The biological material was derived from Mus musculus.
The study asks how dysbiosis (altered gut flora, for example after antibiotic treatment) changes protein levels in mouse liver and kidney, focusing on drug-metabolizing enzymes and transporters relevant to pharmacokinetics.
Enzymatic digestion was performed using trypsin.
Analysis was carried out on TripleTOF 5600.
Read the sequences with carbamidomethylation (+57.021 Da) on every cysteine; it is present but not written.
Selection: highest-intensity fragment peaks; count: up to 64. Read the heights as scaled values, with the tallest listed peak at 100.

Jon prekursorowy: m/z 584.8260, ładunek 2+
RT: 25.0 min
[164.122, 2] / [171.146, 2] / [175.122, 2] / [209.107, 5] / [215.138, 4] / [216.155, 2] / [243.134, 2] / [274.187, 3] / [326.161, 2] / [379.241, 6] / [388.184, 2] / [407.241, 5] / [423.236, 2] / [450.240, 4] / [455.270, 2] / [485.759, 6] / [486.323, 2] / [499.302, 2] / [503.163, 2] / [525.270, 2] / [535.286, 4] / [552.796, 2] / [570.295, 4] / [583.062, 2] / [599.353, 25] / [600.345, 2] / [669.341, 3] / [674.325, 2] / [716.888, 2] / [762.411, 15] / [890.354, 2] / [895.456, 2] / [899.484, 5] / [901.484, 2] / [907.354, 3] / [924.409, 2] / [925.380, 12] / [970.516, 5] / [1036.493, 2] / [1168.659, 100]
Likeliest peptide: VVAHYPVEVR
Assignment confidence: firm, 99%
Not ruled out: none close
Theoretical neutral mass: 1167.6400 Da | Matched intensity: 33% | Cleavages seen: 7 of 9 | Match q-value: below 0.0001 | Protein match: L-gulonolactone oxidase (Gulo, P58710) | Residues: 333-342 | Species: Mus musculus
Peak identities: y5 (599.35); y6 (762.41); y8^2+ (485.76); b4 (407.24); y8 (970.52); y7 (899.48); y9^2+ (535.29); y7^2+ (450.24); b5 (570.30); y2 (274.19); b8 (895.46); y1 (175.12); a2 (171.15)